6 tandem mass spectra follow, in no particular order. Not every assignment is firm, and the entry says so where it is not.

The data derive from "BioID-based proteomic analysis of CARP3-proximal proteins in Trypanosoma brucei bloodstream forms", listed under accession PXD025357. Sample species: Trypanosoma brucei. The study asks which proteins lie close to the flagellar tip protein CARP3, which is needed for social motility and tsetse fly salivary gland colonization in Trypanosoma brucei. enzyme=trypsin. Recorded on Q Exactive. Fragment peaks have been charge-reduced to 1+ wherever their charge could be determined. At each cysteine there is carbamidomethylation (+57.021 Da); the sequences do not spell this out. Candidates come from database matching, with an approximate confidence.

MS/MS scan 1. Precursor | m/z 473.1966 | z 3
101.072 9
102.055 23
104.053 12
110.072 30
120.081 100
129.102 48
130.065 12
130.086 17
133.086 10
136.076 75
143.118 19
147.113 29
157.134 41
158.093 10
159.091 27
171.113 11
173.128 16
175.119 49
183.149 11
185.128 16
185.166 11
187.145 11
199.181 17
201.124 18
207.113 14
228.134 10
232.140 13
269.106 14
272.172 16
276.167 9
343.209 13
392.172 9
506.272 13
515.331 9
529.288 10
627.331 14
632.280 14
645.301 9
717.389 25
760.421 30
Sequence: no reliable match

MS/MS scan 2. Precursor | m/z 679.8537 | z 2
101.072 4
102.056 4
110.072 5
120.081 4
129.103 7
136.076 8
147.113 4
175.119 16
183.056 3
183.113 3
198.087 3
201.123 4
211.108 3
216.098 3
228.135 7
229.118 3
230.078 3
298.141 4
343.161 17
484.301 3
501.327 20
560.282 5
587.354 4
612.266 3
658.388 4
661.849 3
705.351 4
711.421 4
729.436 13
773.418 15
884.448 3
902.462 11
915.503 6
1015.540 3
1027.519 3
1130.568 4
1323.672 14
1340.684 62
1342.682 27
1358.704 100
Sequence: LNDLEDALQQAK via the M+1 peak, 90%
Interpreted peaks: y1 at 147.113; y5 at 587.354; y6 at 658.388; y7 at 773.418; y8 at 902.462; y9 at 1015.540; y10 at 1130.568; b2 at 228.135; b3 at 343.161; b8 at 884.448; y1-H2O at 129.103; y2-NH3 at 201.123; b2-NH3 at 211.108; immonium Q at 101.072; immonium E at 102.056

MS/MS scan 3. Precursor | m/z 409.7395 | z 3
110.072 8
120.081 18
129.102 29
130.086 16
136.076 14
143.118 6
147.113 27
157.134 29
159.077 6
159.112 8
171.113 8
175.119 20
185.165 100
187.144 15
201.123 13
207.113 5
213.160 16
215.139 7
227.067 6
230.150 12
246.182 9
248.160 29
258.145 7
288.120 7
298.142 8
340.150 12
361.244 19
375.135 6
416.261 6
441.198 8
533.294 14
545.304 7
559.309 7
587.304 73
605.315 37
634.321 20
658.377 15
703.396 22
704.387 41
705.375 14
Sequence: no confident match

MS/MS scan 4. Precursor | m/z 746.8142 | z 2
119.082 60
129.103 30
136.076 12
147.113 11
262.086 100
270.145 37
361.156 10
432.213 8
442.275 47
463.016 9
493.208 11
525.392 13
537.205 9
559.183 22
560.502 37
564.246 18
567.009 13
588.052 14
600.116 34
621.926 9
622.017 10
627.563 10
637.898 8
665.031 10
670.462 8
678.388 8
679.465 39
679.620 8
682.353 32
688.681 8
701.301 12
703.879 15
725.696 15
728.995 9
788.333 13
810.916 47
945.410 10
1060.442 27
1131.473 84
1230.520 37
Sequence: unassigned

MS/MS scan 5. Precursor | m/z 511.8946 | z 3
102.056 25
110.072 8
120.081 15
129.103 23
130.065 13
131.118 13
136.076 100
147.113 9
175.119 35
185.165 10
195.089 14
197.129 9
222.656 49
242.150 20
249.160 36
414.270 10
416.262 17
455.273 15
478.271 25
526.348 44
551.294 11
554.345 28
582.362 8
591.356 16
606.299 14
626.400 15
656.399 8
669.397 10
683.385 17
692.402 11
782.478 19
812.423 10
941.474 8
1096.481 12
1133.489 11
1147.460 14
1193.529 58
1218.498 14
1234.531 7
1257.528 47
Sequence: not identified

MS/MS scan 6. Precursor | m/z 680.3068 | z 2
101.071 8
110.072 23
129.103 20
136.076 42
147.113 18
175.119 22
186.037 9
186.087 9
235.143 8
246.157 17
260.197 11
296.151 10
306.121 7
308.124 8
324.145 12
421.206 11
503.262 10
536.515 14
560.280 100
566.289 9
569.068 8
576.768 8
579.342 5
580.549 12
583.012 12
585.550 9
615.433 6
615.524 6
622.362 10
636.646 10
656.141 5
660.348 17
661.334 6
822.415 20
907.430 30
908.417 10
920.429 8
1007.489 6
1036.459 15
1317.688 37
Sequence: HWEPGGEYTQR, 60%
Interpreted peaks: y1 at 175.119; y8 at 907.430; y9 at 1036.459; b2 at 324.145; a2 at 296.151; immonium Q at 101.071; immonium H at 110.072; immonium Y at 136.076